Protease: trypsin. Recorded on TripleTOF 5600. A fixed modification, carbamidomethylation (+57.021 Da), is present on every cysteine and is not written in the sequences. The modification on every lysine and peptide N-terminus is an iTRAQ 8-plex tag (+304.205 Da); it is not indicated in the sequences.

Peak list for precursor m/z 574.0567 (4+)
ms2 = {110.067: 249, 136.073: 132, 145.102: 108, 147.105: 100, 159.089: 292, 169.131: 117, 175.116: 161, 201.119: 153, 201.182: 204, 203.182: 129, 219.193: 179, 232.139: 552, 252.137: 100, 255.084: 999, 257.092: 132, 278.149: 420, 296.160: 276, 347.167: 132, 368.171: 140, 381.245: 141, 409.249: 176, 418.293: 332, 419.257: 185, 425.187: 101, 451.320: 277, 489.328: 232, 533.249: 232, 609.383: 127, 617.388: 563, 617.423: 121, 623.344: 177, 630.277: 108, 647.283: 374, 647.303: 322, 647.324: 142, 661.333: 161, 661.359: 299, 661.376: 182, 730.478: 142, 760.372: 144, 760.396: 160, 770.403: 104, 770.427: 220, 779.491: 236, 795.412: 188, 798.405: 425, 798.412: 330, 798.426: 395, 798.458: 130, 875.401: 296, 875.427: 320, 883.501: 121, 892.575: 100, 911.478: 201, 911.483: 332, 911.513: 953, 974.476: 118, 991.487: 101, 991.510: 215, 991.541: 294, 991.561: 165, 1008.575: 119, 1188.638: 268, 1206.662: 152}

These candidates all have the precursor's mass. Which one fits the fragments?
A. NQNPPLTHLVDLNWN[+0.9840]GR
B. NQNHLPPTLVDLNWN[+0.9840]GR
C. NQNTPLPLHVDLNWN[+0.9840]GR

Candidate B: NQNHLPPTLVDLNWN[+0.9840]GR. The b and y ion matches total 11 for A, 13 for B and 11 for C.

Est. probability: 99%
Labelled peaks:
| m/z | ion |
|---|---|
| 175.116 | y1 |
| 232.139 | y2 |
| 347.167 | y3 |
| 533.249 | y4 |
| 647.283 | y5 |
| 760.372 | y6 |
| 875.401 | y7 |
| 974.476 | y8 |
| 419.257 | b1 |
| 661.359 | b3 |
| 798.412 | b4 |
| 911.513 | b5 |
| 1206.662 | b8 |
| 991.541 | b6-17 |
| 1188.638 | b8-18 |
| 770.427 | a4 |
| 883.501 | a5 |
| 278.149 | internal PPT-18 |
| 296.160 | internal PPT |
| 623.344 | internal PPTLVD |
| 159.089 | imm(W) |